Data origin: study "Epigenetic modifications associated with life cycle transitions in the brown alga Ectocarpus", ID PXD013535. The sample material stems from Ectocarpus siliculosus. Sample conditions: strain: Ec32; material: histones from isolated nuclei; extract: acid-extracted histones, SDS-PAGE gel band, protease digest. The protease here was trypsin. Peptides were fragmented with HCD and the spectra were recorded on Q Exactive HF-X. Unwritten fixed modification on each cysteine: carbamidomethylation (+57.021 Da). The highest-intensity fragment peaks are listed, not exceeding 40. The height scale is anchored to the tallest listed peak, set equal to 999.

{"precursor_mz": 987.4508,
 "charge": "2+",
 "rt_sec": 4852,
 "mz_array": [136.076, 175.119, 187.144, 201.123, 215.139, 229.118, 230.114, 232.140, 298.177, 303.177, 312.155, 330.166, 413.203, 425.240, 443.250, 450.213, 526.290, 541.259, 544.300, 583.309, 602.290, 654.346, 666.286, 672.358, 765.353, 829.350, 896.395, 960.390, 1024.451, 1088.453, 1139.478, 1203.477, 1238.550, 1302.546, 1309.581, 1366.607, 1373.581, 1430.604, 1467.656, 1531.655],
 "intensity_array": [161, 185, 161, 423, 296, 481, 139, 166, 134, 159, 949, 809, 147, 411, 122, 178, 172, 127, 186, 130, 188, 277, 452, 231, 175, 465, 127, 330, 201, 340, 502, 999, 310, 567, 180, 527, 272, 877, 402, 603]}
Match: DLTLTGAVDQMYSEM(ox)AGR, probability 99%
Mods: oxidation on M15; Molecular formula: C81H132N22O31S2; Intensity explained: 97%; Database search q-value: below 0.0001; Protein's organism: Ectocarpus siliculosus; Order not shown by the fragments: D1-L2, S13-E14
Annotation:
136.08	imm. Y
175.12	y1
187.14	LT-CO internal
201.12	a2
215.14	LT internal
229.12	b2
230.11	TGA internal
232.14	y2
303.18	y3
312.16	b3-H2O
330.17	b3
425.24	b4-H2O
443.25	b4
450.21	y4
526.29	b5-H2O
544.30	b5
583.31	b6-H2O
602.29	y6-CH4SO
654.35	b7-H2O
666.29	y6
672.36	b7
765.35	y7-CH4SO
829.35	y7
896.40	y8-CH4SO
960.39	y8
1024.45	y9-CH4SO
1088.45	y9
1139.48	y10-CH4SO
1203.48	y10
1238.55	y11-CH4SO
1302.55	y11
1309.58	y12-CH4SO
1366.61	y13-CH4SO
1373.58	y12
1430.60	y13
1467.66	y14-CH4SO
1531.66	y14